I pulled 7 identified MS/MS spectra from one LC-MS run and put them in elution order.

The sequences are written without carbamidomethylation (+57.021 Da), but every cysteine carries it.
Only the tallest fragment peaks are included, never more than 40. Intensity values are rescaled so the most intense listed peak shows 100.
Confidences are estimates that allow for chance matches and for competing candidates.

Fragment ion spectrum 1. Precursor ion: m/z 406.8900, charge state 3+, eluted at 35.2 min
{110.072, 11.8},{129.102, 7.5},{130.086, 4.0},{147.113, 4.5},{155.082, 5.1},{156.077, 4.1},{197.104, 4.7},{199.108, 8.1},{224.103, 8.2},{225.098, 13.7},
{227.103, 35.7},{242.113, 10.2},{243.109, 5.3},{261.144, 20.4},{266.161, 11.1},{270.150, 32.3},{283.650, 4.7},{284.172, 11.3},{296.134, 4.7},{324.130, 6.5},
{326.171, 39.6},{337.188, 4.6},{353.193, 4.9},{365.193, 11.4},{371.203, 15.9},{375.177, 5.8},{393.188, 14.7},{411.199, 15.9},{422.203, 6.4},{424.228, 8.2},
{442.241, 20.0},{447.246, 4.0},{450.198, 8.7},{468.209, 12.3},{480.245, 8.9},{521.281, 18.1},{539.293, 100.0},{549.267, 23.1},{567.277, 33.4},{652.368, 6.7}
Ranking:
#1 PEVPGSLPASHK, 0.90
Explained peaks: 147.113 y1, 284.172 y2, 371.203 y3, 442.241 y4, 539.293 y5, 270.150 y5^2+, 447.246 y9^2+, 227.103 b2, 326.171 b3, 480.245 b5, 567.277 b6, 129.102 y1-H2O, 130.086 y1-NH3, 266.161 y2-H2O, 353.193 y3-H2O, 424.228 y4-H2O, 521.281 y5-H2O, 261.144 y5-H2O^2+, 549.267 b6-H2O, 199.108 a2, 155.082 int. PG, 197.104 int. SH-CO, 224.103 int. PGS-H2O, 225.098 int. SH, 242.113 int. PGS, 296.134 int. ASH, 393.188 int. PASH, 110.072 imm(H)

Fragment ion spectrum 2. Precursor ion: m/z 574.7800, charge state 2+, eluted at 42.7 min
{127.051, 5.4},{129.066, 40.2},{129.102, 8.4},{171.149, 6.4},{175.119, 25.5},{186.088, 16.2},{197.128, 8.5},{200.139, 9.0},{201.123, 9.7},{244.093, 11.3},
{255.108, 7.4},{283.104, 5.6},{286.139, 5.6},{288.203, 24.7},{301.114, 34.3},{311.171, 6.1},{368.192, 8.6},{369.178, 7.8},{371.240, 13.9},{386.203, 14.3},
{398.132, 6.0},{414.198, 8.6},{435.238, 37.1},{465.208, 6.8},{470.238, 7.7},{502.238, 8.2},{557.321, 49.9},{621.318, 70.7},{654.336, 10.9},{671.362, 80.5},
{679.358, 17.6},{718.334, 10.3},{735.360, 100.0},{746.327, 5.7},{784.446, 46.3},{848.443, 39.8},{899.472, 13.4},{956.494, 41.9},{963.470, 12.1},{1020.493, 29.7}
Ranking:
#1 GAGDLNWM(+15.99)LR, 0.99
Explained peaks: 175.119 y1, 288.203 y2, 435.238 y3, 621.318 y4, 735.360 y5, 848.443 y6, 963.470 y7, 1020.493 y8, 129.066 b2, 186.088 b3, 301.114 b4, 414.198 b5, 371.240 y3-CH4SO, 557.321 y4-CH4SO, 671.362 y5-CH4SO, 718.334 y5-NH3, 784.446 y6-CH4SO, 899.472 y7-CH4SO, 956.494 y8-CH4SO, 502.238 y8-NH3^2+, 283.104 b4-H2O, 386.203 a5, 244.093 int. AGD, 286.139 int. GDL

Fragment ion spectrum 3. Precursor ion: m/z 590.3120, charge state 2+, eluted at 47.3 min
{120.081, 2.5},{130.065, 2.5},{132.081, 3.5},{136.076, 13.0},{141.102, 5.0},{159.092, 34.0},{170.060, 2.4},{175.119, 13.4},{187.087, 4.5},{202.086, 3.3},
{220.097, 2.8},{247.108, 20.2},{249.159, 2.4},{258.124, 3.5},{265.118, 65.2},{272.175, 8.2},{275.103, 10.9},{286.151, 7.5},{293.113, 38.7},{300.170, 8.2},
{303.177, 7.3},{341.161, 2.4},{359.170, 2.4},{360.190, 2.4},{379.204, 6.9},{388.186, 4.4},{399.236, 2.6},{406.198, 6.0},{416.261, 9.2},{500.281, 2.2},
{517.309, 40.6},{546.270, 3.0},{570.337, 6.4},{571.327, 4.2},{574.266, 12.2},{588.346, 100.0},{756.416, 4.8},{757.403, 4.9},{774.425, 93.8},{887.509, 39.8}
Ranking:
#1 EYLWATIQR, 0.99
Explained peaks: 175.119 y1, 303.177 y2, 416.261 y3, 517.309 y4, 588.346 y5, 774.425 y6, 887.509 y7, 293.113 b2, 406.198 b3, 286.151 y2-NH3, 399.236 y3-NH3, 500.281 y4-NH3, 570.337 y5-H2O, 756.416 y6-H2O, 757.403 y6-NH3, 379.204 y6-NH3^2+, 275.103 b2-H2O, 388.186 b3-H2O, 574.266 b4-H2O, 265.118 a2, 258.124 int. WA, 272.175 int. LW-CO, 300.170 int. LW, 341.161 int. WAT-H2O, 359.170 int. WAT, 136.076 imm(Y), 159.092 imm(W)

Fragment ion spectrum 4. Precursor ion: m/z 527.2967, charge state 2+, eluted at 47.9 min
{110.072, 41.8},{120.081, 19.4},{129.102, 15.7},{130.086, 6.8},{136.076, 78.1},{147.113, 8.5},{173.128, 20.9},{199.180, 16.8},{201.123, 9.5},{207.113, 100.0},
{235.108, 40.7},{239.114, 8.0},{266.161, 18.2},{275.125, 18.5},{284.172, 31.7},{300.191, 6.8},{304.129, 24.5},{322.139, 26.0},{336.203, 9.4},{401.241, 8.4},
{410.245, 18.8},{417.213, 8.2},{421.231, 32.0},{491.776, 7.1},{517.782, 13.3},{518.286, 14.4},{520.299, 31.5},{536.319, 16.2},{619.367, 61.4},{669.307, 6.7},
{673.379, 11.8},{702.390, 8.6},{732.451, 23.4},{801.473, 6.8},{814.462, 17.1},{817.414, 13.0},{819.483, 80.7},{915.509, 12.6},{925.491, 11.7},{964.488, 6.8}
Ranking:
#1 AYSIVVHHK, 0.99
Explained peaks: 147.113 y1, 284.172 y2, 421.231 y3, 520.299 y4, 619.367 y5, 732.451 y6, 819.483 y7, 410.245 y7^2+, 491.776 y8^2+, 235.108 b2, 322.139 b3, 129.102 y1-H2O, 130.086 y1-NH3, 266.161 y2-H2O, 801.473 y7-H2O, 401.241 y7-H2O^2+, 304.129 b3-H2O, 417.213 b4-H2O, 207.113 a2, 518.286 precursor-H2O^2+, 173.128 int. SI-CO, 201.123 int. SI, 275.125 int. HH, 300.191 int. SIV, 336.203 int. VVH, 110.072 imm(H), 136.076 imm(Y)

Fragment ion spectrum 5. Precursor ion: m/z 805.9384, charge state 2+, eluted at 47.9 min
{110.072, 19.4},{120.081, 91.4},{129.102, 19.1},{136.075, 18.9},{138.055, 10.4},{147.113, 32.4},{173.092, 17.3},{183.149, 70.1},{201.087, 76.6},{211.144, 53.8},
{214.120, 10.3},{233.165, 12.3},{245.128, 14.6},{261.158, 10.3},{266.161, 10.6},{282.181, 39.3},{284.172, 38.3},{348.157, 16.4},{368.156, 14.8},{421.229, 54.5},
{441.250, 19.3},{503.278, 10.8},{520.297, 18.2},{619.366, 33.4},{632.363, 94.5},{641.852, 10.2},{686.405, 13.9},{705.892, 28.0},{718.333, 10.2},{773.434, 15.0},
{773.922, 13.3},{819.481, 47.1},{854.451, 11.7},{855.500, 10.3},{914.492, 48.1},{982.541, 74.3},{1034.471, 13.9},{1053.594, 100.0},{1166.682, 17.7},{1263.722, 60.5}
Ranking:
#1 AEFPIAYSIVVHHK, 0.99
Explained peaks: 147.113 y1, 284.172 y2, 421.229 y3, 520.297 y4, 619.366 y5, 819.481 y7, 982.541 y8, 1053.594 y9, 1166.682 y10, 1263.722 y11, 632.363 y11^2+, 705.892 y12^2+, 201.087 b2, 348.157 b3, 129.102 y1-H2O, 266.161 y2-H2O, 503.278 y4-NH3, 173.092 a2, 183.149 int. PI-CO, 211.144 int. PI, 245.128 int. FP, 282.181 int. PIA, 110.072 imm(H), 120.081 imm(F), 136.075 imm(Y)

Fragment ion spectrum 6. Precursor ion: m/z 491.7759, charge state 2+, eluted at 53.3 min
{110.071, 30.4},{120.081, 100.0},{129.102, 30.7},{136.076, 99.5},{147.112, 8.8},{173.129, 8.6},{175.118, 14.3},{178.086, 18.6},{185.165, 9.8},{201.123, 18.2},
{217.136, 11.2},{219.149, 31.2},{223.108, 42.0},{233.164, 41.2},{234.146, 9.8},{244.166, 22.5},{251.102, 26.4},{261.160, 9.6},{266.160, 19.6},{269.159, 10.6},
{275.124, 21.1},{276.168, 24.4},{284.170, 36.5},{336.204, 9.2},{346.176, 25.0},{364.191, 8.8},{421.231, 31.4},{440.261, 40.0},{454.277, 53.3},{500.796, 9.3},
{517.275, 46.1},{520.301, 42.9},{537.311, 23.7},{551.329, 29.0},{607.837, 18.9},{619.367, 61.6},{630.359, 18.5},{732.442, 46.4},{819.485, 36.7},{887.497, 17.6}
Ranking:
#1 YSIVVHHK, 0.99
Explained peaks: 147.112 y1, 284.170 y2, 421.231 y3, 520.301 y4, 619.367 y5, 732.442 y6, 819.485 y7, 251.102 b2, 364.191 b3, 129.102 y1-H2O, 266.160 y2-H2O, 346.176 b3-H2O, 223.108 a2, 173.129 int. SI-CO, 201.123 int. SI, 275.124 int. HH, 336.204 int. VVH, 110.071 imm(H), 136.076 imm(Y)

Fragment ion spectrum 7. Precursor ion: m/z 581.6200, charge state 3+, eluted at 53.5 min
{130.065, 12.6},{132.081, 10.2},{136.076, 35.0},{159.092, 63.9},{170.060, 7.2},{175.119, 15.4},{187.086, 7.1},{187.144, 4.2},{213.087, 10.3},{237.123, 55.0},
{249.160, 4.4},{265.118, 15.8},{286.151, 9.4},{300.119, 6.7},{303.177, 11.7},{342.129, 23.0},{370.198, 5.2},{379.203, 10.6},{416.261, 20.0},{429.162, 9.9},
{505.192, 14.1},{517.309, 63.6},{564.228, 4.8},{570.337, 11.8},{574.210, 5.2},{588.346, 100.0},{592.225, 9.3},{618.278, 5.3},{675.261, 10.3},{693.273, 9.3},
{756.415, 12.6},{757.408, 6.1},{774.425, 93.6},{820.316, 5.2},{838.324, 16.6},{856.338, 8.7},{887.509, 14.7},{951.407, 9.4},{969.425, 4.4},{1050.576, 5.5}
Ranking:
#1 TYSPDEYLWATIQR, 0.99
Explained peaks: 175.119 y1, 303.177 y2, 416.261 y3, 517.309 y4, 588.346 y5, 774.425 y6, 887.509 y7, 1050.576 y8, 265.118 b2, 564.228 b5, 693.273 b6, 856.338 b7, 969.425 b8, 286.151 y2-NH3, 570.337 y5-H2O, 756.415 y6-H2O, 379.203 y6-NH3^2+, 675.261 b6-H2O, 838.324 b7-H2O, 951.407 b8-H2O, 237.123 a2, 213.087 int. PD, 300.119 int. SPD, 342.129 int. PDE, 429.162 int. SPDE, 505.192 int. PDEY, 618.278 int. PDEYL, 136.076 imm(Y), 159.092 imm(W)

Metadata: The sample was obtained from Homo sapiens. The technique used to fragment the peptides was HCD.